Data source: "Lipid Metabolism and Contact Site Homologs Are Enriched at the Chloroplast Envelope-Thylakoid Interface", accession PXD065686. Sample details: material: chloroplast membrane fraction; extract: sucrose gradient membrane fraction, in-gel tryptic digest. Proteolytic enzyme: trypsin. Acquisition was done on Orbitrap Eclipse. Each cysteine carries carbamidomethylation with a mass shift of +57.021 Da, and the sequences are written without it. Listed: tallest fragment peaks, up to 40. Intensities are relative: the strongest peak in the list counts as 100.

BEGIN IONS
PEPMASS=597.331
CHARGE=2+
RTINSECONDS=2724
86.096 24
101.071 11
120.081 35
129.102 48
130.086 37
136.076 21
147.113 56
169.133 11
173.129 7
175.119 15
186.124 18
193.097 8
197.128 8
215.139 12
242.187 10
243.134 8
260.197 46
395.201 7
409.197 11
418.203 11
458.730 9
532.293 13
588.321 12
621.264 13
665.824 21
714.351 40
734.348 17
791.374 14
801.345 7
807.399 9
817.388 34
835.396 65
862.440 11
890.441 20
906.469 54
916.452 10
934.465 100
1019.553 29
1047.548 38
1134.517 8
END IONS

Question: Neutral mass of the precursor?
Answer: It is 1192.647 Da, since (m/z − 1.00728) × 2 gives that value.

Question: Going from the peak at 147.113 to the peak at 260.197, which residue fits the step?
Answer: The match is leucine or isoleucine (L/I): gap 113.084, residue mass 113.084.

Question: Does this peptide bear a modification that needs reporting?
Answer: No, there is none to report.

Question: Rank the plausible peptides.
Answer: GYRDELTVLK, confident

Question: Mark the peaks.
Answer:
ion	m/z
b8	934.465
b7	835.396
y1	147.113
a8	906.469
y1-H2O	129.102
y2	260.197
b9	1047.548
y1-NH3	130.086
b7-H2O	817.388
a9	1019.553
imm L/I	86.096
imm Y	136.076
b6	734.348
b5	621.264
internal LT	215.139
precursor-H2O^2+	588.321
b7^2+	418.203
b7-H2O^2+	409.197
y2-H2O	242.187
b8-H2O	916.452
a7	807.399
b8-H2O^2+	458.730
internal LT-H2O	197.128
internal EL	243.134
a2	193.097

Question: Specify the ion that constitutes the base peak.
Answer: m/z 934.465 = b8; the first 8 residues (GYRDELTV), charge 1+.

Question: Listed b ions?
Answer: b5, b6, b7, b8 and b9.